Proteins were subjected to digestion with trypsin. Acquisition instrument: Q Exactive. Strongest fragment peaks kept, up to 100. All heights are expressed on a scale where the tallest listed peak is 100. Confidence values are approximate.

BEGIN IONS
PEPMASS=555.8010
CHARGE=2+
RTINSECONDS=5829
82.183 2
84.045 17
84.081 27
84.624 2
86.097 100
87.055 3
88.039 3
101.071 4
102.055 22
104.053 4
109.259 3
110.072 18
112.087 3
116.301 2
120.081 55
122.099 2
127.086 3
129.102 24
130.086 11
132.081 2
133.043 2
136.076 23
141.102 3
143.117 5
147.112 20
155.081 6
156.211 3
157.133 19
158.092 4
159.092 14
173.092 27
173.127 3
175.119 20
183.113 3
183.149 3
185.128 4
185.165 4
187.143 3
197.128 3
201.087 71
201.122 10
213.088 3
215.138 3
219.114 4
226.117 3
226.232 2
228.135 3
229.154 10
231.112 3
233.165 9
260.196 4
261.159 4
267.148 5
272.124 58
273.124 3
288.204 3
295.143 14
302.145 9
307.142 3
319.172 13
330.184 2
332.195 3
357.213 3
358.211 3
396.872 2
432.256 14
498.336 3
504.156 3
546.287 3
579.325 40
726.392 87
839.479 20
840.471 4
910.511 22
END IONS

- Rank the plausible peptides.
  #1 EAALFEFRK 0.95

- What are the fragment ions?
  147.112 (y1) | 579.325 (y4) | 726.392 (y5) | 839.479 (y6) | 910.511 (y7) | 201.087 (b2) | 272.124 (b3) | 129.102 (y1-H2O) | 130.086 (y1-NH3) | 102.055 (a1) | 173.092 (a2) | 157.133 (AL-CO internal) | 185.128 (AL internal) | 233.165 (LF-CO internal) | 261.159 (LF internal) | 332.195 (ALF internal) | 84.045 (immonium E-H2O) | 84.081 (immonium K-NH3) | 86.097 (immonium L/I) | 112.087 (immonium R-NH3) | 120.081 (immonium F)